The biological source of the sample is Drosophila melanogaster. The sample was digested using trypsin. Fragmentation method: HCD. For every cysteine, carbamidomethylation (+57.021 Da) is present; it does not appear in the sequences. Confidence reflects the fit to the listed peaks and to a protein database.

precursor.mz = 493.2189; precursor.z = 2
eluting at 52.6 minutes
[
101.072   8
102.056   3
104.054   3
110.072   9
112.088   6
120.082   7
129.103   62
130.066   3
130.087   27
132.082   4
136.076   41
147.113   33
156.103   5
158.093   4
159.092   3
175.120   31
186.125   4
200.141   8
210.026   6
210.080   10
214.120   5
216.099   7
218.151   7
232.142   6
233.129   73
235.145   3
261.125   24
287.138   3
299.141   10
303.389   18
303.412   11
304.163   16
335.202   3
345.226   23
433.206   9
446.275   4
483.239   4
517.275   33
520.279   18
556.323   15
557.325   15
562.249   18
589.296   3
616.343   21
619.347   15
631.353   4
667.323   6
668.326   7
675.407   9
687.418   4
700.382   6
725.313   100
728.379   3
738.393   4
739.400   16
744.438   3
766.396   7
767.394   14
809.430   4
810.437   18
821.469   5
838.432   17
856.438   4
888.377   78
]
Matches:
  PYYEEER: 99%
Modified residues: none; Mass error: +4.4 ppm; Explained intensity: 43%; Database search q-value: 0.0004; From protein: GEO10314p1 (Dmel\CG15423, Q9VQW5); Taxon: Drosophila melanogaster
Assignments: immonium E = 102.06; immonium R-NH3 = 112.09; immonium Y = 136.08; y1-NH3 = 158.09; y1 = 175.12; a2 = 233.13; b2 = 261.13; y2-NH3 = 287.14; y2 = 304.16; y3 = 433.21; y4 = 562.25; y5 = 725.31; y6 = 888.38